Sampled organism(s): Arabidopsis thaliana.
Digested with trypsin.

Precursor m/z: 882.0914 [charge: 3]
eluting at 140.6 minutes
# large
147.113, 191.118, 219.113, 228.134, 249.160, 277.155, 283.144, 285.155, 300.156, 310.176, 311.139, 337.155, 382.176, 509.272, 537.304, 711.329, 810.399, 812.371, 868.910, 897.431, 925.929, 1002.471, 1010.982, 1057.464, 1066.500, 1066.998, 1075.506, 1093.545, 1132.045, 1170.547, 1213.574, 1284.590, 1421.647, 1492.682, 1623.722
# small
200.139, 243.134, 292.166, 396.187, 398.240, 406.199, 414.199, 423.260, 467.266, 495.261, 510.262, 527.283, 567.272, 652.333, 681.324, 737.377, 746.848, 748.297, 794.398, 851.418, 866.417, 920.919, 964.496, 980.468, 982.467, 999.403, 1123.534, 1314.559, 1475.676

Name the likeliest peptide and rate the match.
AFYIEGLNLMAHNLC[+57.0215]SGTDNIYK
Confidence in the match: 0.99

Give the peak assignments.
b2+ = 219.113, a2+ = 191.118, b3+ = 382.176, int YI-CO = 249.160, y19++ = 1075.506, y2+ = 310.176, y18++ = 1010.982, y9+ = 1057.464, y20++ = 1132.045, y19-NH3++ = 1066.998, y12+ = 1421.647, y11+ = 1284.590, y8+ = 897.431, y4+ = 537.304, y13+ = 1492.682, y16++ = 925.929, int YI = 277.155, y21++ = 1213.574, y19-H2O++ = 1066.500, y10+ = 1170.547, y1+ = 147.113, y7+ = 810.399, int LN = 228.134, y14+ = 1623.722, y12++ = 711.329, int GLN = 285.155, int IEG = 300.156, int FY-CO = 283.144, y14++ = 812.371, int FY = 311.139, y15++ = 868.910, y18-NH3++ = 1002.471, b4+ = 495.261, int IE = 243.134, int LN-CO = 200.139, y2-H2O+ = 292.166, y17++ = 982.467, y13++ = 746.848, int GLNL = 398.240, y5+ = 652.333, a4+ = 467.266, int YIE = 406.199, int EGLN = 414.199, b6+ = 681.324, y3+ = 423.260, y20-NH3++ = 1123.534

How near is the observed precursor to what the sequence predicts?
m/z calculated: 882.0893. Resulting error: +2.4 ppm.

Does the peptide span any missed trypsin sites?
Zero missed sites.

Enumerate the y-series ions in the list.
y1, y2, y3, y4, y5, y7, y8, y9, y10, y11, y12, y13, y14, y15, y16, y17, y18, y19, y20 and y21.